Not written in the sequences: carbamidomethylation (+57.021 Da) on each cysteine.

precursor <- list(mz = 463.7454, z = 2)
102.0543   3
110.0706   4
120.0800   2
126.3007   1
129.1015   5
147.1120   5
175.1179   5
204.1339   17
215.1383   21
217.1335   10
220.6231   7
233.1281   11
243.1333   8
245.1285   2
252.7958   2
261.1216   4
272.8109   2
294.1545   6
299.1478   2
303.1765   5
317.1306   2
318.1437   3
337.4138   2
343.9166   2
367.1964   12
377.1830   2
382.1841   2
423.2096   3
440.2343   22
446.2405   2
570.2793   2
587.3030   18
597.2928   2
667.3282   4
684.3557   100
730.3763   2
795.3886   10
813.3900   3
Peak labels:
175.1179: y1
303.1765: y2
440.2343: y3
587.3030: y4
294.1545: y4++
684.3557: y5
813.3900: y6
243.1333: b2
423.2096: y3-NH3
570.2793: y4-NH3
667.3282: y5-NH3
795.3886: y6-H2O
215.1383: a2
217.1335: internal PF-CO
245.1285: internal PF
382.1841: internal PFH
102.0543: imm E
110.0706: imm H
120.0800: imm F
Candidates, best first:
  LEPFHQR	0.99
Modifications: none | Theoretical neutral mass: 925.4770 Da | Mass error: -0.8 ppm | Cleavages seen: 6 of 6 | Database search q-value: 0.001 | Precursor neutral mass: 925.476 Da | Order taken from the database: none

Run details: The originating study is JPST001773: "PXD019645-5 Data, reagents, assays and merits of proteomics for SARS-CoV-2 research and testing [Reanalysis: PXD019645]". The peptides come from proteins digested with trypsin. Acquisition instrument: Orbitrap Fusion Lumos.